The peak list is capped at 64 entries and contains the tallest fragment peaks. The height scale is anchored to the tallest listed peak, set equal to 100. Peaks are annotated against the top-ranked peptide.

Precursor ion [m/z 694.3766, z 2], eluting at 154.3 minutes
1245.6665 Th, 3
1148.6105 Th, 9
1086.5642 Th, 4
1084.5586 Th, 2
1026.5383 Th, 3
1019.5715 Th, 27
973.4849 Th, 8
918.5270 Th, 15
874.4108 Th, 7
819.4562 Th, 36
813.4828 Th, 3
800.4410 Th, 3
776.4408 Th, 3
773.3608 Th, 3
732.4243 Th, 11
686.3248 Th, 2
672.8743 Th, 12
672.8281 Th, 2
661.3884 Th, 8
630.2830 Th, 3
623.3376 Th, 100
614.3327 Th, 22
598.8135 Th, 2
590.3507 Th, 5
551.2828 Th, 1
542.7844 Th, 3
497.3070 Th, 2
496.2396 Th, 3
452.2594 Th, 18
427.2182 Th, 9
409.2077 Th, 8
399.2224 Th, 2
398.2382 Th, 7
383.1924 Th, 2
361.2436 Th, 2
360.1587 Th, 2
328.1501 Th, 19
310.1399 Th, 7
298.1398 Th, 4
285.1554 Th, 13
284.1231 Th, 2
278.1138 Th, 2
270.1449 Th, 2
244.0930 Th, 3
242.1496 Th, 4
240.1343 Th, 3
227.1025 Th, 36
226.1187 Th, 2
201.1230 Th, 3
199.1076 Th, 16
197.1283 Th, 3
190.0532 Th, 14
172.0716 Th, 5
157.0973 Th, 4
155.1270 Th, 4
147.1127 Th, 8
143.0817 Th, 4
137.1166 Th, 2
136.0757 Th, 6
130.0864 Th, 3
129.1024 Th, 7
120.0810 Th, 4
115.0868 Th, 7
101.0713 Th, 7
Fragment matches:
- 147.1127: y1
- 361.2436: y3
- 590.3507: y5
- 661.3884: y6
- 732.4243: y7
- 819.4562: y8
- 918.5270: y9
- 1019.5715: y10
- 1148.6105: y11
- 1245.6665: y12
- 623.3376: y12 2+
- 143.0817: b1
- 240.1343: b2
- 129.1024: y1-H2O
- 130.0864: y1-NH3
- 614.3327: y12-H2O 2+
- 551.2828: b5-H2O
- 115.0868: a1
- 199.1076: int PE-CO
- 201.1230: int TV
- 227.1025: int PE
- 310.1399: int PET-H2O
- 328.1501: int PET
- 427.2182: int PETV
- 101.0713: immonium Q
Shortlist:
* [Carbamyl]-VPETVSAATQTIK: 99%
Modified residues: carbamylation on the N-terminus | Formula: C59H102N16O22 | Calculated monoisotopic mass: 1386.7355 Da | Error: +2.3 ppm | Share of listed intensity explained: 68% | Bonds covered: 10 of 12 | Observed mass: 1386.739 Da | Residues the ladder does not order: T9-Q10, T11-I12

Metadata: Sample organism: Homo sapiens. Experimental condition: material: cells; strain: 143B.TK- and its rho0 derivative (mixed); method: SILAC labelling, Q Exactive; silac mix: rho0 cells versus parental 143B.TK- cells. Cleaved with trypsin. The peptide ions were fragmented by HCD.